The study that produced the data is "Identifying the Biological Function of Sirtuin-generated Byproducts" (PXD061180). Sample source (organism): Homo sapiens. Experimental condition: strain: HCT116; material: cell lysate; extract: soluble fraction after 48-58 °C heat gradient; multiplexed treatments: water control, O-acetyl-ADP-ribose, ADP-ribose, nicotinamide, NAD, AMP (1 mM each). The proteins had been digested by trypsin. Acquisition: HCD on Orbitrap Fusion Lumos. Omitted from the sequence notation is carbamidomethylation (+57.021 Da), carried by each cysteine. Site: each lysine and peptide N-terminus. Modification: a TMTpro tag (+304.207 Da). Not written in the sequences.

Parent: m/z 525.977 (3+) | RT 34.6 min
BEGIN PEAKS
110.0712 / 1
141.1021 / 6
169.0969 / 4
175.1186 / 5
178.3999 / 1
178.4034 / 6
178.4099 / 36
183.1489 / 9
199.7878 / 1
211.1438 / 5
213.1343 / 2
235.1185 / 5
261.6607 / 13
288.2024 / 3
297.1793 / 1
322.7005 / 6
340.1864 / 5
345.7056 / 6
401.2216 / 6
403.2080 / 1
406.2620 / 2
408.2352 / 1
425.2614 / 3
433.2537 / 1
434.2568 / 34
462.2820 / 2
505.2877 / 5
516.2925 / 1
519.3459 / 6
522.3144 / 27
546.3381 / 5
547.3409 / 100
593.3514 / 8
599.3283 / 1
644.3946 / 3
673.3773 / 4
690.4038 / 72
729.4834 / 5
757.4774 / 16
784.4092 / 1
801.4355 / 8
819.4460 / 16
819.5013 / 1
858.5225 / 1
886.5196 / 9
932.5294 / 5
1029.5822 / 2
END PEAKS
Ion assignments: immonium H (110.0712), internal PA-CO (141.1021), internal PA (169.0969), y1+ (175.1186), internal IP-CO (183.1489), internal IP (211.1438), y3++ (213.1343), internal PH (235.1185), y4++ (261.6607), y2+ (288.2024), y5++ (297.1793), internal PIE (340.1864), y6++ (345.7056), y7-H2O++ (401.2216), internal PAPH (403.2080), a1+ (406.2620), y3-NH3+ (408.2352), y3+ (425.2614), b1+ (434.2568), y4-NH3+ (505.2877), internal PAPHL (516.2925), a2+ (519.3459), y4+ (522.3144), b2+ (547.3409), y5+ (593.3514), b3+ (644.3946), y6-NH3+ (673.3773), y6+ (690.4038), a4+ (729.4834), b4+ (757.4774), y7-H2O+ (801.4355), y7+ (819.4460), a5+ (858.5225), b5+ (886.5196), y8+ (932.5294), y9+ (1029.5822)
Possible peptides: {"EIPIEPAPHLR": 0.99}
Modified residues: only the fixed ones | Molecular formula: C66[13C]7H119N17[15N]2O19 | Calculated mass: 1574.9105 Da | Share of listed intensity explained: 87% | Cleavages seen: 10 of 10 | Source protein: E3 ubiquitin-protein ligase Midline-1 (MID1, O15344) | Location: 592-602 | Species: Homo sapiens | Measured neutral mass: 1574.909 Da | Order not fixed by the main ion series: none